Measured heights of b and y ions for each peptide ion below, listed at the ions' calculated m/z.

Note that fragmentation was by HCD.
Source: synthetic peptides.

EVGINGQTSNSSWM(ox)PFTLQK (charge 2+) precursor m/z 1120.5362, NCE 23
275.171|13[y2]  388.255|23[y3]  489.303|19[y4]  513.267|5[b5]  698.347|13[b7]
733.424|100[y6]  799.394|6[b8]  880.460|25[y7]  921.428|26[y16^2]  1006.481|45[y18^2]
1066.539|16[y8]  1153.571|13[y9]  1240.603|8[y10]  1360.613|5[b13]  1441.678|7[y12]
1507.648|15[b14]  1542.726|11[y13]

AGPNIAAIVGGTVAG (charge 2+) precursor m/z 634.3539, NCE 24
147.076|76[y2]  246.145|14[y3]  453.246|52[b5]  461.235|43[y6]  524.283|30[b6]
560.304|91[y7]  595.320|58[b7]  673.388|25[y8]  708.404|100[b8]  744.425|9[y9]
807.472|91[b9]  864.494|49[b10]  921.515|17[b11]  1022.563|71[b12]  1121.631|11[b13]

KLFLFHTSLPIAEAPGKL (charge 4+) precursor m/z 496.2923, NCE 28
132.102|51[y1]  207.639|37[y4^2]  243.158|6[y5^2]  260.197|12[y2]  317.218|11[y3]
343.198|8[y7^2]  395.566|4[b10^3]  414.271|100[y4]  485.308|37[y5]  487.777|23[b8^2]
544.319|80[b9^2]  592.845|49[b10^2]  614.351|22[y6]  649.387|57[b11^2]  684.906|43[b12^2]
685.388|61[y7]  740.912|5[y14^2]  749.427|26[b13^2]  1087.630|6[b9]

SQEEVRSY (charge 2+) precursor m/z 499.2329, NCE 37
182.081|96[y1]  216.098|34[b2]  269.113|6[y2]  345.140|4[b3]  425.214|32[y3]
524.283|43[y4]  653.325|40[y5]  782.368|100[y6]

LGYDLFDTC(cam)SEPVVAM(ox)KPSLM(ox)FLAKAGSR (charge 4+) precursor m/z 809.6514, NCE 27
171.113|13[b2]  175.119|7[y1]  319.172|5[y3]  334.176|13[b3]  390.210|10[y4]
449.203|79[b4]  498.768|3[y9^2]  518.305|8[y5]  547.293|7[y15^3]  562.287|35[b5]
580.316|9[y16^3]  589.342|13[y6]  645.690|63[y18^3]  647.353|42[y12^2]  688.704|9[y19^3]
702.426|4[y7]  709.356|25[b6]  711.400|13[y13^2]  717.715|13[y20^3]  771.058|26[y21^3]
784.918|17[y14^2]  804.741|38[y22^3]  820.437|43[y15^2]  824.383|15[b7]  843.083|46[y23^3]
849.494|5[y8]  869.971|31[y16^2]  892.106|49[y24^3]  919.505|9[y17^2]  925.430|5[b8]
929.801|10[y25^3]  968.031|100[y18^2]  1032.553|9[y19^2]  1076.069|21[y20^2]  1156.084|6[y21^2]
1206.608|6[y22^2]  1293.698|13[y12]  1301.535|10[b11]

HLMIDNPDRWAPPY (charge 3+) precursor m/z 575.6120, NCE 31
182.081|13[y1]  251.150|35[b2]  279.134|57[y2]  305.655|1[b5^2]  362.676|1[b6^2]
376.187|61[y3]  382.191|7[b3]  395.206|1[y6^2]  447.224|1[y4]  495.275|5[b4]
501.246|1[y8^2]  546.766|11[b9^2]  610.302|9[b5]  639.806|23[b10^2]  675.325|100[b11^2]
723.851|3[b12^2]  724.345|8[b6]  789.404|1[y6]  1001.484|2[y8]  1092.526|1[b9]

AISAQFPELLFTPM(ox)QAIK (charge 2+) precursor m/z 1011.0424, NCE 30
147.113|7[y1]  185.128|24[b2]  260.197|4[y2]  272.160|26[b3]  331.234|5[y3]
343.198|15[b4]  459.293|6[y4]  471.256|24[b5]  606.328|4[y5]  618.325|30[b6]
702.384|12[y12^2]  703.381|100[y6]  775.918|7[y13^2]  804.428|44[y7]  844.420|4[b8]
951.497|48[y8]  957.504|6[b9]  1064.581|31[y9]  1070.588|3[b10]  1177.665|13[y10]
1306.708|6[y11]  1403.760|99[y12]  1550.829|13[y13]

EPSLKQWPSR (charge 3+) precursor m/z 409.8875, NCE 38
175.119|39[y1]  180.106|9[y3^2]  262.151|23[y2]  273.145|1[y4^2]  359.204|100[y3]
401.222|2[y6^2]  427.219|1[b4]  483.756|1[b8^2]  501.280|1[y8^2]  527.272|2[b9^2]
545.283|16[y4]  673.342|11[y5]  801.437|4[y6]  1001.553|1[y8]

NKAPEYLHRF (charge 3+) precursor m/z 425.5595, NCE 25
166.086|2[y1]  230.127|16[y3^2]  243.145|12[b2]  270.642|3[b5^2]  286.669|15[y4^2]
314.182|18[b3]  322.187|11[y2]  352.174|2[b6^2]  368.200|17[y5^2]  408.716|1[b7^2]
411.235|3[b4]  432.722|5[y6^2]  459.246|83[y3]  477.246|3[b8^2]  481.248|100[y7^2]
516.767|98[y8^2]  540.278|23[b5]  555.296|1[b9^2]  572.330|35[y4]  580.814|17[y9^2]
703.341|18[b6]  735.394|20[y5]  816.425|2[b7]  864.436|8[y6]  961.489|9[y7]
1032.526|1[y8]